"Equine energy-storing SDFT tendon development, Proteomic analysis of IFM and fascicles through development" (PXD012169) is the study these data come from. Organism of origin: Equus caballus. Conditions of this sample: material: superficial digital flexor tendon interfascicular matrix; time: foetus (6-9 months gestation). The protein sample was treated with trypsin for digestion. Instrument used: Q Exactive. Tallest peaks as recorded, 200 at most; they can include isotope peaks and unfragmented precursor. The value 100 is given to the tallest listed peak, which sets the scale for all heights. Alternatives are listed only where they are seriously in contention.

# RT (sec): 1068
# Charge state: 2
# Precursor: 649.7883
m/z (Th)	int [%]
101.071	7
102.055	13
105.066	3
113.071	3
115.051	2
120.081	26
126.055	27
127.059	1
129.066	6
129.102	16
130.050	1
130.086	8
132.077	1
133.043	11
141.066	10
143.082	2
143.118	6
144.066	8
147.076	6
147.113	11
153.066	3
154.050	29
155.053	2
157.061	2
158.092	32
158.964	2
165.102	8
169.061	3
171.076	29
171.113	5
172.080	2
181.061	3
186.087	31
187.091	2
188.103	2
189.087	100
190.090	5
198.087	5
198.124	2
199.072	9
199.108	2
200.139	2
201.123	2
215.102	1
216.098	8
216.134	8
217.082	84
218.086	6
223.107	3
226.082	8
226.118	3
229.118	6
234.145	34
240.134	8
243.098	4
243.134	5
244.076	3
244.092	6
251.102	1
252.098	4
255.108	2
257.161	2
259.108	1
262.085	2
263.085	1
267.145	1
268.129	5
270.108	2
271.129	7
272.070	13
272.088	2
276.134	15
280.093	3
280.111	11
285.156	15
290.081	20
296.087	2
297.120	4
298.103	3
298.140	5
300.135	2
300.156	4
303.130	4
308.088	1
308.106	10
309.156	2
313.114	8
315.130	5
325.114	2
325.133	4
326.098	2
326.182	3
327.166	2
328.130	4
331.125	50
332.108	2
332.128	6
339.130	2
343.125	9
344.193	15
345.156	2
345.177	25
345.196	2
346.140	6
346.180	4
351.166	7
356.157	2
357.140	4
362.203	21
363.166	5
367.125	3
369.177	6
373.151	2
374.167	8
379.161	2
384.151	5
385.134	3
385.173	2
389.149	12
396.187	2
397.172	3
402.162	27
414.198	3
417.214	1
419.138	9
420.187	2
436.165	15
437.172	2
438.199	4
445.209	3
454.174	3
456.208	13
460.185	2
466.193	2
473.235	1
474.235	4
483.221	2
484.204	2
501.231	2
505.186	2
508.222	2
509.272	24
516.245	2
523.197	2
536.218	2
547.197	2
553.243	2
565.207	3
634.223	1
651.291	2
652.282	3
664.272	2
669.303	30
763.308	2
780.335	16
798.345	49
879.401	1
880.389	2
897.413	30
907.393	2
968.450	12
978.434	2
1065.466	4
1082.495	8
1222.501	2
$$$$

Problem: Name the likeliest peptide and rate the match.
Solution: SENAVEC(cam)FQSK (99%)

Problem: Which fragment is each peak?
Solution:
189.087,a2
217.082,b2
331.125,b3
798.345,y6
234.145,y2
158.092,NA-CO internal
186.087,NA internal
669.303,y5
897.413,y7
402.162,b4
120.081,Imm-F
345.177,y3-NH3
509.272,y4
362.203,y3
290.081,EC(cam) internal
780.335,y6-H2O
129.102,y1-H2O
344.193,y3-H2O
276.134,FQ internal
285.156,NAV internal
436.165,C(cam)FQ internal
272.070,EC(cam)-H2O internal
102.055,Imm-E
389.149,VEC(cam) internal
968.450,y8
133.043,Imm-C(cam)
280.111,C(cam)F-CO internal
147.113,y1
308.106,C(cam)F internal
199.072,b2-H2O
1082.495,y9
216.098,QS internal
374.167,a4
130.086,y1-NH3
226.082,EN-H2O internal
216.134,y2-H2O
313.114,b3-H2O
101.071,Imm-Q
218.086,b2+i
332.128,b3+i
229.118,VE internal
244.092,EN internal
143.118,AV-CO internal
190.090,a2+i
198.087,QS-H2O internal
384.151,b4-H2O
171.113,AV internal
363.166,FQS internal
315.130,ENA internal
300.156,AVE internal
1065.466,y9-NH3
303.130,a3
297.120,ENA-H2O internal
346.180,y3-NH3+i
565.207,EC(cam)FQ internal
414.198,ENAV internal
385.134,b4-NH3
652.282,y5-NH3
880.389,y7-NH3
187.091,NA internal+i
523.197,C(cam)FQS internal
201.123,VE-CO internal
345.196,y3-H2O+i
262.085,EC(cam)-CO internal
437.172,C(cam)FQ internal+i
483.221,b5-H2O
460.185,AVEC(cam) internal
345.156,FQS-H2O internal
501.231,b5
536.218,VEC(cam)F internal
188.103,QS-CO internal
484.204,b5-NH3
473.235,a5
879.401,y7-H2O

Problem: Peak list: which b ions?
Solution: b2, b3, b4 and b5.

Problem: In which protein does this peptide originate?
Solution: Alpha-fetoprotein (AFP, P49066), residues 195 to 205.

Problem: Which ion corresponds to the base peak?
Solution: The peak at m/z 189.087 is assigned to a2, which represents the first 2 residues (SE), charge 1+, minus CO.

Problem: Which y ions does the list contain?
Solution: y1, y2, y3, y4, y5, y6, y7, y8 and y9.